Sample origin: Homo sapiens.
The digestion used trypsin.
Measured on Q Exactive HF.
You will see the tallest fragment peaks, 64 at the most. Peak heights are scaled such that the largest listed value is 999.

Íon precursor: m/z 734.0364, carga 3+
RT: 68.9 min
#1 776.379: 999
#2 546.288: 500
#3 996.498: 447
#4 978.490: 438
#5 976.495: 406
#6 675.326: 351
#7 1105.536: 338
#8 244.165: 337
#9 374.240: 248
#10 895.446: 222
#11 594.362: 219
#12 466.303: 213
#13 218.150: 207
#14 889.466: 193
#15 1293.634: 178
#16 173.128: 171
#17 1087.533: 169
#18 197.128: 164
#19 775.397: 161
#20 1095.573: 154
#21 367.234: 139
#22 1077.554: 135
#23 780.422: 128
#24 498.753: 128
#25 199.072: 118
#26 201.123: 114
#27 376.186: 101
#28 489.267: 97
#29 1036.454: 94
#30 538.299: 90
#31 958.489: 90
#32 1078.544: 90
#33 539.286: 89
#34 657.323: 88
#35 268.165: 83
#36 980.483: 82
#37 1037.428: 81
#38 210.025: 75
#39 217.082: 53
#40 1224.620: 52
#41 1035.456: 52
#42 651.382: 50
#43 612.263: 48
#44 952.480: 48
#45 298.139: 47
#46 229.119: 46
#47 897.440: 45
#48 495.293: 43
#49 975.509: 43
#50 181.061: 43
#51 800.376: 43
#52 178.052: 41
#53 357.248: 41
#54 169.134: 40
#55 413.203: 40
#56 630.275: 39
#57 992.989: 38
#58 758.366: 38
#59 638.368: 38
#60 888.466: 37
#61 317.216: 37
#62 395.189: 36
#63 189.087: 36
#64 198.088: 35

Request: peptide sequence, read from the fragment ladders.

With m/z 734.0364 and charge 3+, the precursor has a neutral mass of 2199.087 Da.

Series: y; read from: C-terminus; start: water plus a proton (19.018):
y2 218.150: +199.132 = a gap that may be A + K (this step gives no order)
y3 317.216: +99.066 = V
y4 374.240: +57.024 = G
y5 489.267: +115.027 = D
y6 546.288: +57.021 = G
y7 675.326: +129.038 = maybe E
y8 776.379: +101.053 = T
y9 889.466: +113.087 = L/I
y10 976.495: +87.029 = S
y11 1105.536: +129.041 = maybe E
Whole peptide (MH+) minus the last y ion: 1094.56 = an unassigned stretch

b series from the N-terminal end, starting value H+ (1.007):
b2 197.128: +196.121 = a gap that may be P + V (this step gives no order)
b4 367.234: +170.106 = a gap that may be A + V, or G + L/I (this step gives no order)
b5 466.303: +99.069 = V
b6 594.362: +128.059 = Q
b7 651.382: +57.020 = G
b8 780.422: +129.040 = E
b9 895.446: +115.024 = D
b10 996.498: +101.052 = T
b11 1095.573: +99.075 = V
b12 1224.620: +129.047 = maybe E

So far the sequence reads (196.121 Da)(170.106 Da)VQGEDTV(129.047 Da)SLT(129.038 Da)GDGV(199.132 Da), with masses in place of the unread parts. Each L may be isoleucine.

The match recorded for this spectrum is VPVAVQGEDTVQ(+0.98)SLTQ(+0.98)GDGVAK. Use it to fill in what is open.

196.121 = VP (calculated 196.121)
170.106 = VA (calculated 170.106)
129.047 = Q(+0.98) (calculated 129.043)
129.038 = Q(+0.98) (calculated 129.043)
199.132 = AK (calculated 199.132)
Total: 2199.091 Da calculated, 2199.087 Da from the precursor.

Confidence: fairly high
Runners-up: PVVAVQGEDTVQ(+0.98)SLTQ(+0.98)GDGVAK (very low)
Assigned peaks, assuming the first: 218.150 = y2 | 317.216 = y3 | 374.240 = y4 | 489.267 = y5 | 546.288 = y6 | 675.326 = y7 | 776.379 = y8 | 889.466 = y9 | 976.495 = y10 | 1105.536 = y11 | 197.128 = b2 | 367.234 = b4 | 466.303 = b5 | 594.362 = b6 | 651.382 = b7 | 780.422 = b8 | 895.446 = b9 | 996.498 = b10 | 1095.573 = b11 | 1224.620 = b12 | 201.123 = y2-NH3 | 657.323 = y7-H2O | 758.366 = y8-H2O | 958.489 = y10-H2O | 1087.533 = y11-H2O | 978.490 = b10-H2O | 1077.554 = b11-H2O | 1078.544 = b11-NH3 | 1293.634 = b13-H2O | 169.134 = a2 | 189.087 = internal-DT-CO | 199.072 = internal-DT-H2O | 217.082 = internal-DT | 229.119 = internal-VQ(+0.98) | 268.165 = internal-PVA | 495.293 = internal-PVAVQ